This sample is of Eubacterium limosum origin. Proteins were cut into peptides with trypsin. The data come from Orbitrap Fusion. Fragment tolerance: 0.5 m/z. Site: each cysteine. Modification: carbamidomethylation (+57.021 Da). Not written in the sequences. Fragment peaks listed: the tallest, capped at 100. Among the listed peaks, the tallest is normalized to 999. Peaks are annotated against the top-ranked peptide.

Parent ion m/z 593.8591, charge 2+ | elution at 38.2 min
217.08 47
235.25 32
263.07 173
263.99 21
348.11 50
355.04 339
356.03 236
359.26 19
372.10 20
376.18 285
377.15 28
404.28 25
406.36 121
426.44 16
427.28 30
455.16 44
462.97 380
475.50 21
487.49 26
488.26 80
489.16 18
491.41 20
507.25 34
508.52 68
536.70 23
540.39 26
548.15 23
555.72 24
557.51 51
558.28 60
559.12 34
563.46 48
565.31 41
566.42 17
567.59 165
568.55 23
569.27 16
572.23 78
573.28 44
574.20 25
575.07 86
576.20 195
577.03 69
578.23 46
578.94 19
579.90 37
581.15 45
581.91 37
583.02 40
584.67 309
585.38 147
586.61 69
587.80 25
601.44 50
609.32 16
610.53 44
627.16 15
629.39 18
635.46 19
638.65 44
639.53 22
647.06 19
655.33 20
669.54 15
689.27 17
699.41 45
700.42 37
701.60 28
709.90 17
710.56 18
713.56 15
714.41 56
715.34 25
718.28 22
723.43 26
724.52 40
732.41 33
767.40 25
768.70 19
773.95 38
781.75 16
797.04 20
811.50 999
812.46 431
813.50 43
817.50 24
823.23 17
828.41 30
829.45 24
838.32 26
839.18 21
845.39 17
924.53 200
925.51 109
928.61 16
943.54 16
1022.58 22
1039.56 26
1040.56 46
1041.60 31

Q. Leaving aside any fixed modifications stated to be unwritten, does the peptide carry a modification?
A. The answer is no.

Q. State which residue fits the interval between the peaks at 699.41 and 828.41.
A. The gap amounts to 129.00; the matching residue is glutamate (E) at residue mass 129.04.

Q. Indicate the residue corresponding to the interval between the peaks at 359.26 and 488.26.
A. Spacing 129.00 -> glutamate (E), residue mass 129.04.

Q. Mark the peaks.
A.
- b2, 263.07
- a3, 348.11
- y3, 359.26
- b3, 376.18
- b3+i, 377.15
- y7²⁺, 406.36
- b4-H2O, 455.16
- y8²⁺, 462.97
- y4, 488.26
- y4+i, 489.16
- a5, 558.28
- parent-H2O²⁺, 584.67
- y5, 601.44
- b6, 699.41
- y6, 714.41
- y6+i, 715.34
- y7, 811.50
- y7+i, 812.46
- b7, 828.41
- y8, 924.53
- y8+i, 925.51
- y9, 1039.56
- b9, 1040.56
- b9+i, 1041.60

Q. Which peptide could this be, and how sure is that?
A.
1) FDLPIIEVIK	0.99

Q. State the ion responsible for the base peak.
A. m/z 811.50: y7, the last 7 residues (PIIEVIK), charge 1+.

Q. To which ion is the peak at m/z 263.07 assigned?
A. m/z 263.07: b2, the first 2 residues (FD), charge 1+.

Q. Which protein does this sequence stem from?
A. Leucine--tRNA ligase (leuS, A0ABT5UUW2), residues 355 to 364.